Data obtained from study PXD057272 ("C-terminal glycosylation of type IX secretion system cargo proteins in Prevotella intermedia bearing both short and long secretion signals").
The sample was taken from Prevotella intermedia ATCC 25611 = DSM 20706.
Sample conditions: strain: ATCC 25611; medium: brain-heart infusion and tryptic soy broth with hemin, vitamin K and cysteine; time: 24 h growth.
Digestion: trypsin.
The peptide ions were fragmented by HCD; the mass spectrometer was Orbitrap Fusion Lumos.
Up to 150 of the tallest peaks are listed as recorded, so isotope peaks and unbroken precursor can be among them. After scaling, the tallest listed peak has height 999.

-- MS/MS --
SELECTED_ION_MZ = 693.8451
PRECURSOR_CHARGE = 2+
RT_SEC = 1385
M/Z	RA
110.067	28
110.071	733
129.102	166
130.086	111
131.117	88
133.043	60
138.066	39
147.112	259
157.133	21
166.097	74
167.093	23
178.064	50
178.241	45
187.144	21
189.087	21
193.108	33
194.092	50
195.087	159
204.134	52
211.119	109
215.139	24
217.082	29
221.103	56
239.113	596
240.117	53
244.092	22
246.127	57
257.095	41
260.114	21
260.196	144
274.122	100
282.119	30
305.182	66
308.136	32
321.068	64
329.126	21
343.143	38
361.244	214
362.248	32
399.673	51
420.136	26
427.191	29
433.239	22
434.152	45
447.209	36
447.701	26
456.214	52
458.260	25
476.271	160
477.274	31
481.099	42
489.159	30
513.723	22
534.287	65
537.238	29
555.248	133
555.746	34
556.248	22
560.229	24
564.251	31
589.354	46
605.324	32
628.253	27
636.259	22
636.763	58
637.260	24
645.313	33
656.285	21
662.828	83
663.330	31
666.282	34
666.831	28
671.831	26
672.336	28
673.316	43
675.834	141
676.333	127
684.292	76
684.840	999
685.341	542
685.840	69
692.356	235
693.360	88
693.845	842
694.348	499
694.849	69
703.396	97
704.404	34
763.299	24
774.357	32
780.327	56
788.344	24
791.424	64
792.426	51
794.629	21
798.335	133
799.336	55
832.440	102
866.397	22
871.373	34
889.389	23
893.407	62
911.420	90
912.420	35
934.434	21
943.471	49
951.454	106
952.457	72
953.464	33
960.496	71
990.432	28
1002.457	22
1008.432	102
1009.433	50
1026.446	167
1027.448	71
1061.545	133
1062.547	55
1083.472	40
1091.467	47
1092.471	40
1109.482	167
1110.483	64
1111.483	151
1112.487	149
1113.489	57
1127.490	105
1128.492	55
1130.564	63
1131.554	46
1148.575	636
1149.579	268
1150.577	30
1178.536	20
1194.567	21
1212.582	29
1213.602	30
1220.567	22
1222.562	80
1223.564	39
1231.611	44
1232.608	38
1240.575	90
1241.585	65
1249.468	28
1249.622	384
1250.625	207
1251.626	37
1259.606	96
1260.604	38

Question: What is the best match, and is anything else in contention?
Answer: HTSTQENIDTLK, 0.99

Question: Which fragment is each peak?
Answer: 147.112 [y1+], 260.196 [y2+], 361.244 [y3+], 476.271 [y4+], 589.354 [y5+], 703.396 [y6+], 832.440 [y7+], 960.496 [y8+], 1061.545 [y9+], 1148.575 [y10+], 1249.622 [y11+], 239.113 [b2+], 427.191 [b4+], 555.248 [b5+], 684.292 [b6+], 798.335 [b7+], 399.673 [b7++], 911.420 [b8+], 456.214 [b8++], 1026.446 [b9+], 513.723 [b9++], 1127.490 [b10+], 564.251 [b10++], 1240.575 [b11+], 129.102 [y1-H2O+], 130.086 [y1-NH3+], 458.260 [y4-H2O+], 943.471 [y8-NH3+], 1130.564 [y10-H2O+], 1131.554 [y10-NH3+], 1231.611 [y11-H2O+], 221.103 [b2-H2O+], 308.136 [b3-H2O+], 537.238 [b5-H2O+], 666.282 [b6-H2O+], 780.327 [b7-H2O+], 893.407 [b8-H2O+], 447.209 [b8-H2O++], 447.701 [b8-NH3++], 1008.432 [b9-H2O+], 1109.482 [b10-H2O+], 1222.562 [b11-H2O+], 211.119 [a2+], 1212.582 [a11+], 684.840 [precursor-H2O++], 693.845 [precursor++], 187.144 [internal-TL-CO], 189.087 [internal-TS], 215.139 [internal-TL], 217.082 [internal-DT], 244.092 [internal-EN], 110.071 [Imm-H], 240.117 [b2+ M+1], 362.248 [y3+ M+1], 477.274 [y4+ M+1], 556.248 [b5+ M+1], 685.341 [precursor-H2O++ M+1], 685.840 [precursor-H2O++ M+2], 694.348 [precursor++ M+1], 694.849 [precursor++ M+2], 704.404 [y6+ M+1], 799.336 [b7+ M+1], 912.420 [b8+ M+1], 1009.433 [b9-H2O+ M+1], 1027.448 [b9+ M+1], 1062.547 [y9+ M+1], 1110.483 [b10-H2O+ M+1], 1128.492 [b10+ M+1], 1149.579 [y10+ M+1], 1150.577 [y10+ M+2], 1223.564 [b11-H2O+ M+1], 1232.608 [y11-H2O+ M+1], 1241.585 [b11+ M+1], 1250.625 [y11+ M+1], 1251.626 [y11+ M+2]